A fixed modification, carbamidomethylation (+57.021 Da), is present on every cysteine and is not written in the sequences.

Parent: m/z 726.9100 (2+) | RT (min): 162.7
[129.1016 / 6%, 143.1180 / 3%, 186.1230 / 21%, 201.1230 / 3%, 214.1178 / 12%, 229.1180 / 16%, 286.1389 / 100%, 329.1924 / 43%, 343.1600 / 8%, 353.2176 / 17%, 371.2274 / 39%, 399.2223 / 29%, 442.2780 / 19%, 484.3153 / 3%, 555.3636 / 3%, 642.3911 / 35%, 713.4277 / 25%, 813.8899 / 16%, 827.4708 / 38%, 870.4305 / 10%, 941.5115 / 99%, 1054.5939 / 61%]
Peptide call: LDGLLNNASIIGPR, firm, 99%
PTMs: none
Chemical formula: C63H109N19O20
Matched intensity: 84%
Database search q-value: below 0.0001
Neutral mass: 1451.805 Da
Peak assignments: 201.1230 is a2 | 229.1180 is b2 | 286.1389 is b3 | 329.1924 is y3 | 371.2274 is a4 | 399.2223 is b4 | 442.2780 is y4 | 555.3636 is y5 | 642.3911 is y6 | 713.4277 is y7 | 827.4708 is y8 | 941.5115 is y9 | 1054.5939 is y10

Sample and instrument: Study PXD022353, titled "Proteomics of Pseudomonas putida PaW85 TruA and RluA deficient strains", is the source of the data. The sample is from Pseudomonas putida KT2440. Protease for the digest: trypsin. Measurements were performed with LTQ Orbitrap XL as the instrument.